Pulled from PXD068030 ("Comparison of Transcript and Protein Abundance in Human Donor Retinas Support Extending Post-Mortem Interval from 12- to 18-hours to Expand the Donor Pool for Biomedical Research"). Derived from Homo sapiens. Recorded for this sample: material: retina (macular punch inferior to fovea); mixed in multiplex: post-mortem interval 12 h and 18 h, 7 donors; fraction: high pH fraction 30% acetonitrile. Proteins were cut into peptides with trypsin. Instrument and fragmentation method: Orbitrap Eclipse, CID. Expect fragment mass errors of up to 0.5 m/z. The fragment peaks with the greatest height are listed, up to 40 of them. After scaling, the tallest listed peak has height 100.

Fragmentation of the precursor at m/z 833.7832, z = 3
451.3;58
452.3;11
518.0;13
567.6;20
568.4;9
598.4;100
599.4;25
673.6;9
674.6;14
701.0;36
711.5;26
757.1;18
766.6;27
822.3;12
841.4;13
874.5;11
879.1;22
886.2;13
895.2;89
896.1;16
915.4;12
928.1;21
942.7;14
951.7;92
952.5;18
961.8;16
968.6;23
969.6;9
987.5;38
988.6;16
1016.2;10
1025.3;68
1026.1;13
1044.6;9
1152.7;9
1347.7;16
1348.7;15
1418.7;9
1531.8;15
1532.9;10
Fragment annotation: 451.3: y1; 598.4: y2; 599.4: y2 13C; 674.6: b10++; 701.0: b11-H2O++; 711.5: y3; 757.1: y11++; 766.6: b12++; 874.5: b5; 886.2: b14-H2O++; 895.2: b14++; 942.7: b15-H2O++; 951.7: b15++; 968.6: y5; 969.6: y5 13C; 987.5: b6; 988.6: b6 13C; 1016.2: b16-H2O++ or y16-NH3++; 1025.3: b16++; 1044.6: b7; 1152.7: y7; 1347.7: b10; 1348.7: b10 13C; 1418.7: b11; 1531.8: b12; 1532.9: b12 13C
Match: [+304.2071]-M[+15.9949]SSTFIGN[+0.9840]STAIQELFK[+304.2071]
ID confidence: 95%
Modifications: a TMTpro tag on the N-terminus, oxidation on M1, deamidation on N8 and a TMTpro tag on K17; Precursor error: +2.2 ppm; Share of listed intensity explained: 79%; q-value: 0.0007; Source protein: Tubulin beta-3 chain (TUBB3, Q13509); Residues: 363-379; Measured neutral mass: 2498.328 Da; Order not shown by the fragments: M1-F5, N8-T10, Q13-E14